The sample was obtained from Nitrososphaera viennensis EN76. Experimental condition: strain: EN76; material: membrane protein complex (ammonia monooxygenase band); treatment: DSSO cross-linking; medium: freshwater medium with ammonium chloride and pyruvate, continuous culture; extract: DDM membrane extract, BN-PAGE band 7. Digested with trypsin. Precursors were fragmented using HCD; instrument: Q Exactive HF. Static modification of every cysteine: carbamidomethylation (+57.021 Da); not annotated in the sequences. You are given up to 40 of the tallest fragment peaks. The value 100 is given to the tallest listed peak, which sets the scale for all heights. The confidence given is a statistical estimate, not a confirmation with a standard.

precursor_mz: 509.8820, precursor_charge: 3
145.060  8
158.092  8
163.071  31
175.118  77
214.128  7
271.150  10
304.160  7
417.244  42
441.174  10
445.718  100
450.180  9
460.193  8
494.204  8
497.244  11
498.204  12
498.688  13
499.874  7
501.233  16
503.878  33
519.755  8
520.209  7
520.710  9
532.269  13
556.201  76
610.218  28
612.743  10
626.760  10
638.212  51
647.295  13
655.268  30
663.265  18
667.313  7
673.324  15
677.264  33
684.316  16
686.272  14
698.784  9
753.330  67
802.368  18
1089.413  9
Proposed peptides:
#1 GGSGGGGGESRDDIER plus a sodium ion in place of a proton (+21.982 Da), site not determined [weak, 40%]
Labelled peaks:
145.060  8 int. GS
158.092  8 y1-NH3
163.071  31 unknown
175.118  77 y1
214.128  7 unknown
271.150  10 unknown
304.160  7 y2
417.244  42 y3
441.174  10 b11 2+
445.718  100 y7 2+
450.180  9 unknown
460.193  8 unknown
494.204  8 unknown
497.244  11 unknown
498.204  12 unknown
498.688  13 b12 2+
499.874  7 unknown
501.233  16 unknown
503.878  33 p-H2O 3+
519.755  8 unknown
520.209  7 unknown
520.710  9 unknown
532.269  13 y4
556.201  76 b13 2+
610.218  28 a9
612.743  10 b14 2+
626.760  10 y12-NH3 2+
638.212  51 b9
647.295  13 y5
655.268  30 y13-NH3 2+
663.265  18 unknown
667.313  7 unknown
673.324  15 unknown
677.264  33 b15 2+
684.316  16 unknown
686.272  14 unknown
698.784  9 y14-NH3 2+
753.330  67 unknown
802.368  18 unknown
1089.413  9 unknown